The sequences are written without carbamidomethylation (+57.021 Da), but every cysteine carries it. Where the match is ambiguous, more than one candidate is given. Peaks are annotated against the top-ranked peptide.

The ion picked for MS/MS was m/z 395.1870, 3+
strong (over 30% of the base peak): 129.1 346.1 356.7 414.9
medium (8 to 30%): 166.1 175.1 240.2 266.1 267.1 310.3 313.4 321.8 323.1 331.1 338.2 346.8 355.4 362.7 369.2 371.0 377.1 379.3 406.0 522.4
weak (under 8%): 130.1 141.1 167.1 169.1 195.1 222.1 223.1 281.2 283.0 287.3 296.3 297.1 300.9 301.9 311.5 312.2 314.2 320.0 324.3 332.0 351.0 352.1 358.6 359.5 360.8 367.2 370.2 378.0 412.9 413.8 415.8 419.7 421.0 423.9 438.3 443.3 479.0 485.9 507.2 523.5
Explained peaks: y1 +R (175.1) | y2 +R (331.1) | y2^2 (166.1) | y5^2 +S[Phospho]IE (371.0) | y5-H3PO4^2 (321.8) | y6-H3PO4^2 (379.3) | y7-H3PO4^2 (414.9) | b2-H2O (240.2)
Potential peptides:
#1 EKADS[Phospho]IERR [very high]
Modifications: phosphorylation on S5
Formula: C44H79N16O20P
Theoretical neutral mass: 1182.5394 Da
Matched intensity: 27%
Organism: Homo sapiens
Residues the ladder does not order: E1-D4, S5-E7

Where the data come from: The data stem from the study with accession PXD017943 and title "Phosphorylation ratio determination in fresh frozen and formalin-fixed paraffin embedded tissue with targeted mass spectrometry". Sample species: Homo sapiens. Experimental condition: material: fresh frozen brain tissue; clinical group: normal brain. Run on Orbitrap Fusion Lumos. Fragments were measured at unit resolution, so match them within 0.5 m/z.